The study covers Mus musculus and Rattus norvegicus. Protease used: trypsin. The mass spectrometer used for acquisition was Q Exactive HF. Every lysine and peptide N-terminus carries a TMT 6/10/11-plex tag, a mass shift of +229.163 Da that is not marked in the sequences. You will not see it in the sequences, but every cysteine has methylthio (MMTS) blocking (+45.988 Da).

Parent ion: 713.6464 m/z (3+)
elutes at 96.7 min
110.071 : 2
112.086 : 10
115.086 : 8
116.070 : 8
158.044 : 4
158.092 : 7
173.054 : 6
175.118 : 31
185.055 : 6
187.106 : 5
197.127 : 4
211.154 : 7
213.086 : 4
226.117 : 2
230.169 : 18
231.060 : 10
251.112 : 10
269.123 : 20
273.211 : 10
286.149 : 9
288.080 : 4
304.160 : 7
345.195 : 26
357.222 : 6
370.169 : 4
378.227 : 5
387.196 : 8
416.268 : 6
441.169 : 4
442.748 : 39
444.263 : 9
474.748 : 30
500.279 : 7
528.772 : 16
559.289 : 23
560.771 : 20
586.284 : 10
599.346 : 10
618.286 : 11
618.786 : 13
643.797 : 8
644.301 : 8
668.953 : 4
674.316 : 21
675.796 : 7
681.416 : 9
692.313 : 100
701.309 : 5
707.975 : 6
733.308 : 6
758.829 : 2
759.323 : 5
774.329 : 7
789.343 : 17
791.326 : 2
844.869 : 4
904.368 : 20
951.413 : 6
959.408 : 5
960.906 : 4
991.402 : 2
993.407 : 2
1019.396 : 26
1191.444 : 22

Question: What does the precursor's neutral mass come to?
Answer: It comes to 2137.917 Da, via (m/z − 1.00728) × 3.

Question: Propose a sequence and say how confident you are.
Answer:
* DVDDDDDGDERVLM[Oxidation]ER, 99%

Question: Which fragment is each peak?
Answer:
692.313: precursor-CH4SO(3+)
442.748: y7-CH4SO(2+)
175.118: y1
474.748: y7(2+)
345.195: b1
1019.396: b7
559.289: b3
1191.444: b9
674.316: b4
904.368: b6
560.771: y9(2+)
230.169: intact tag
789.343: b5
528.772: y9-CH4SO(2+)
618.786: y10(2+)+i
618.286: y10(2+)
586.284: y10-CH4SO(2+)
599.346: y5-CH4SO
112.086: Imm-R-NH3
231.060: int. DD
286.149: y2-H2O
444.263: b2
644.301: y11-CH4SO(2+)+i
643.797: y11-CH4SO(2+)
387.196: y3-CH4SO
304.160: y2
158.092: y1-NH3
500.279: y4-CH4SO
675.796: y11(2+)
733.308: y12(2+)
707.975: precursor-NH3(3+)
173.054: int. DG
416.268: a2
701.309: y12-CH4SO(2+)
288.080: int. DDG
844.869: b13(2+)
991.402: a7